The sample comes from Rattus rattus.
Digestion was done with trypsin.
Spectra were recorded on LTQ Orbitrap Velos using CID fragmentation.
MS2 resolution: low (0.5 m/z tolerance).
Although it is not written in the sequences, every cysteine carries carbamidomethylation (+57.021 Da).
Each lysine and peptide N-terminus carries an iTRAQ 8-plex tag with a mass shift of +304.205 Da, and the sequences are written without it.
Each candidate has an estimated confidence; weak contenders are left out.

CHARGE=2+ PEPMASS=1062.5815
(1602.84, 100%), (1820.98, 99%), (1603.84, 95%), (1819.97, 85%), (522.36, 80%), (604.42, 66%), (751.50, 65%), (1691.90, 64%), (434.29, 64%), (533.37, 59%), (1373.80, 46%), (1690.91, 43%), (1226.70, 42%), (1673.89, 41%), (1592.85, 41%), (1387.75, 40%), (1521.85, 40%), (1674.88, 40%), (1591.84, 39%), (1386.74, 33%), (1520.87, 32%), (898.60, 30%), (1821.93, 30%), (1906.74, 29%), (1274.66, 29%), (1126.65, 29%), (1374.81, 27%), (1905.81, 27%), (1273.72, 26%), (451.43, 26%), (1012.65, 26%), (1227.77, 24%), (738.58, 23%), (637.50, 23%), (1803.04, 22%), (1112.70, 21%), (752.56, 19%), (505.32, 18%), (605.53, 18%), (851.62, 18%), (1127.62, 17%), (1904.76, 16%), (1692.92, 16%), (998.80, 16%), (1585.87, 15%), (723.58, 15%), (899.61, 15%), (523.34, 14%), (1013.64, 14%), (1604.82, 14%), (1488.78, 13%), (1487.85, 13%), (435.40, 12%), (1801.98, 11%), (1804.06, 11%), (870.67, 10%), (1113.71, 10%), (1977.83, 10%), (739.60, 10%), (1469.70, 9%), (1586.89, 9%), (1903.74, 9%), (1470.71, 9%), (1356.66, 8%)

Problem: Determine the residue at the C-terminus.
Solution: K, that is, lysine.

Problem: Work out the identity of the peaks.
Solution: 451.43 (y1+ +K) | 522.36 (y2+ +A) | 637.50 (y3+ +D) | 738.58 (y4+ +T) | 851.62 (y5+ +L) | 998.80 (y6+ +F) | 1112.70 (y7+ +N) | 1226.70 (y8+ +N) | 1373.80 (y9+ +F) | 1520.87 (y10+ +F) | 1591.84 (y11+ +A) | 1690.91 (y12+ +V) | 434.29 (b1+ +E) | 533.37 (b2+ +V) | 604.42 (b3+ +A) | 751.50 (b4+ +F) | 898.60 (b5+ +F) | 1012.65 (b6+ +N) | 1126.65 (b7+ +N) | 1273.72 (b8+ +F) | 1386.74 (b9+ +L) | 1487.85 (b10+ +T) | 1602.84 (b11+ +D) | 1673.89 (b12+ +A) | 1356.66 (y9-NH3+) | 1585.87 (b11-NH3+) | 505.32 (a2+ or y2-NH3+) | 435.40 (b1+ isotope) | 523.34 (y2+ isotope) | 605.53 (b3+ isotope) | 739.60 (y4+ isotope) | 752.56 (b4+ isotope) | 899.61 (b5+ isotope) | 1013.64 (b6+ isotope) | 1113.71 (y7+ isotope) | 1127.62 (b7+ isotope) | 1227.77 (y8+ isotope) | 1374.81 (y9+ isotope) | 1488.78 (b10+ isotope) | 1586.89 (b11-NH3+ isotope) | 1592.85 (y11+ isotope) | 1603.84 (b11+ isotope) | 1674.88 (b12+ isotope)

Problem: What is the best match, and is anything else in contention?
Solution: EVAFFNNFLTDAK, 0.99

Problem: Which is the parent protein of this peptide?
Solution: Arsenite-resistance protein 2 (Srrt, A0A8I6AM26, Rattus norvegicus), residues 745 to 757.

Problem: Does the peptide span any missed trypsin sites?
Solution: No missed sites.